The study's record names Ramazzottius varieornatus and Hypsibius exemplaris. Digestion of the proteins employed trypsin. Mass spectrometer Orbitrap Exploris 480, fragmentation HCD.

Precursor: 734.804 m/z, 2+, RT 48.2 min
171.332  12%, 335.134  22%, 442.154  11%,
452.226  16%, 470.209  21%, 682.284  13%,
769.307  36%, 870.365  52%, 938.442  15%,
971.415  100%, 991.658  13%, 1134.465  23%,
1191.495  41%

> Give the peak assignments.
452.226 = y3 +YNR, 682.284 = y5 +DD, 769.307 = y6 +S, 870.365 = y7 +T, 971.415 = y8 +T, 1134.465 = y9 +Y, 1191.495 = y10 +G, 335.134 = b4

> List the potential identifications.
* GGYGYTTSDDYNR (secure, 99%)

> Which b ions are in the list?
b4.